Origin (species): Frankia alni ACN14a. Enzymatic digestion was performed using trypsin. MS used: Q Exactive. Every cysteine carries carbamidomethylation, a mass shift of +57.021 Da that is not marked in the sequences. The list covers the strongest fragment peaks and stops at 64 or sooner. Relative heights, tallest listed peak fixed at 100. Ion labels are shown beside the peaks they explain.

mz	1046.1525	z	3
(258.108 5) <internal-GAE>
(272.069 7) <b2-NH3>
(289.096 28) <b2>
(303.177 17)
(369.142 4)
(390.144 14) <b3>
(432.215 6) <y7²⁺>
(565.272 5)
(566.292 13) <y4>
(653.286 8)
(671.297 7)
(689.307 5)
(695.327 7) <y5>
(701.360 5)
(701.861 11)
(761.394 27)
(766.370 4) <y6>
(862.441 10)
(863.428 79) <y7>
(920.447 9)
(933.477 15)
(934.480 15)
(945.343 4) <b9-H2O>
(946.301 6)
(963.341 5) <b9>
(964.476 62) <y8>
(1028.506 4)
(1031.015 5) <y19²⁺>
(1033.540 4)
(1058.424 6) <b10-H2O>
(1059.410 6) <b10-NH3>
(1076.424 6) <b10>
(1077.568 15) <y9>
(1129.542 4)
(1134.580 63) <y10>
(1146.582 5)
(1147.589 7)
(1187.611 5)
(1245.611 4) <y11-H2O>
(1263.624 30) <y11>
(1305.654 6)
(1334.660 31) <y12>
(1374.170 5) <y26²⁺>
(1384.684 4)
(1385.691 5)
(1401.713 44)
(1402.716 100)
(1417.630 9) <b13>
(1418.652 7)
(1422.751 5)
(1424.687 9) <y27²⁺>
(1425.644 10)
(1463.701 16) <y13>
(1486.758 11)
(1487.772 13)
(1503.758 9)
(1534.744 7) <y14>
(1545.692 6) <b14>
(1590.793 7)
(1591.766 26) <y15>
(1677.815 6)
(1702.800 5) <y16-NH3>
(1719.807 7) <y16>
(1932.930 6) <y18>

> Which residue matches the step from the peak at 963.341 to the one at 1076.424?
gap=113.083; residue=leucine or isoleucine (L/I); residue mass=113.084

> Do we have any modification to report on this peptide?
No, none.

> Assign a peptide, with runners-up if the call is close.
CQTGTDDNALKNVQGAEAEGITPAEYVER - 0.99